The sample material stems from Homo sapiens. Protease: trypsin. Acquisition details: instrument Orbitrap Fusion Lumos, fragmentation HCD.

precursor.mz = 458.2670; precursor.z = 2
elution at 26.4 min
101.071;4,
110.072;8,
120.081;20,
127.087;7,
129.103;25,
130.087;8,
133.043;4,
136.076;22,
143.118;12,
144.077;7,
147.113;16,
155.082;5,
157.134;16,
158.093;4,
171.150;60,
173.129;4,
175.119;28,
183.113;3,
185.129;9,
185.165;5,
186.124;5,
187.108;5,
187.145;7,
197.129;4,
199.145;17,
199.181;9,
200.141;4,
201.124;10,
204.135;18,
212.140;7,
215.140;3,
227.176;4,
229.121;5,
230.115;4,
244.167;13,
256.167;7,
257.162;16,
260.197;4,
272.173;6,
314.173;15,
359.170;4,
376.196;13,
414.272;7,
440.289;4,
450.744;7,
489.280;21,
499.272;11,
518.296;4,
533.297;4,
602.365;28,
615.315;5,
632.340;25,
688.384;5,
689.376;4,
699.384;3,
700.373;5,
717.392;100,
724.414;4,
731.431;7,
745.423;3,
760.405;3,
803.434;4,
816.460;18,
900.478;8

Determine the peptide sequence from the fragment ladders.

The 2+ precursor at m/z 458.2670 corresponds to a neutral mass of 914.519 Da.

Reading from the C-terminal end, the y series starts at water plus a proton (19.018):
y1 175.119: +156.101 = R
y3 376.196: +201.077 = a gap, perhaps N + S
y4 489.280: +113.084 = L/I
y5 602.365: +113.085 = L/I
y6 717.392: +115.027 = D
y7 816.460: +99.068 = V
MH+ exceeds the last y ion by 99.07, corresponding to V

b ladder as read from the N-terminus, with a proton (1.007) as the base:
b2 199.145: +198.138 = possibly V + V
b3 314.173: +115.028 = D

That gives VVDLL(201.077 Da)R; these steps do not settle the rest. Leu and Ile weigh the same, so both are written L.

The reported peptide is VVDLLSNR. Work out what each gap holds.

The gap of 201.077 is SN, calculated 201.075.
Its calculated mass is 914.519 Da, and the precursor gives 914.519.

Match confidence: 99%
Assigned peaks: 158.093 is y1-NH3, 171.150 is a2, 173.129 is internal LS-CO, 175.119 is y1, 183.113 is internal LS-H2O, 199.145 is b2, 199.181 is internal LL-CO, 201.124 is internal LS, 227.176 is internal LL, 229.121 is internal DL, 314.173 is b3, 359.170 is y3-NH3, 376.196 is y3, 489.280 is y4, 602.365 is y5, 699.384 is y6-H2O, 700.373 is y6-NH3, 717.392 is y6, 816.460 is y7